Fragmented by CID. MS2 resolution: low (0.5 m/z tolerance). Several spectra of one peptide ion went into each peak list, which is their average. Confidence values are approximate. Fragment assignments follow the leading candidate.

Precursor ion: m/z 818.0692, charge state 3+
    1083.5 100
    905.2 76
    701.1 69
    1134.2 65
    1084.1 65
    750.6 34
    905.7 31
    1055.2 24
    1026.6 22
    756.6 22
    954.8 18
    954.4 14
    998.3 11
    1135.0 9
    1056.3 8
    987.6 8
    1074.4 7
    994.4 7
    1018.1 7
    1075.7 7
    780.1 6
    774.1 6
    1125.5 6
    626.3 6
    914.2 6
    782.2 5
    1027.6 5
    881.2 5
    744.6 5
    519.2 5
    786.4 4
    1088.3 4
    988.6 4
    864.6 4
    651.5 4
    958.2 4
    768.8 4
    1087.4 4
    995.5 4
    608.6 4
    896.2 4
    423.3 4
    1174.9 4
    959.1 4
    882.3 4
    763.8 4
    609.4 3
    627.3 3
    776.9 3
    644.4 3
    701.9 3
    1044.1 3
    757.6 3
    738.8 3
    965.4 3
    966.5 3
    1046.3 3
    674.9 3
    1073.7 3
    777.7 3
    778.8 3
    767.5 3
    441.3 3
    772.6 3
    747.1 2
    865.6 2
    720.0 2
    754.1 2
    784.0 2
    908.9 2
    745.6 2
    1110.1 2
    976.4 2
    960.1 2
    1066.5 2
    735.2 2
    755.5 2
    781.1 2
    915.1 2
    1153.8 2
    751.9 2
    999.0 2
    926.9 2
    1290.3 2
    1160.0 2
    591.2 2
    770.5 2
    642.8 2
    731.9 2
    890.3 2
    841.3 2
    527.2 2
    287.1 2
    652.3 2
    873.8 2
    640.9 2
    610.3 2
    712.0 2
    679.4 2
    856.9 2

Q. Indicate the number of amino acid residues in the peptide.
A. The peptide has 23 residues.

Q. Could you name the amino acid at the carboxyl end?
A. K, lysine.

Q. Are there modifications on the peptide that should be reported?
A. None.

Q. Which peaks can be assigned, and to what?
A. y4 = 519.2, b8 = 644.4, y11++ = 674.9, y21-H2O+++ = 750.6, y21+++ = 756.6, y15++ = 905.2, y16++ = 954.8, y8 = 965.4, y17++ = 998.3, y18++ = 1026.6, y19++ = 1055.2, y20++ = 1083.5, y21++ = 1134.2

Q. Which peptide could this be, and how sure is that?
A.
- NATGGGSVPTFDFHVFSPDKPFK, almost certain, 99%

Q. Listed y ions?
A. y4, y8, y11, y15, y16, y17, y18, y19, y20 and y21.

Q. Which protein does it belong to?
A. Putative hydrolase C777.06c (SPCC777.06c, O74545), residues 147 to 169.

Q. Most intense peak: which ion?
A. It is y20++ at m/z 1083.5: the last 20 residues (GGGSVPTFDFHVFSPDKPFK), charge 2+.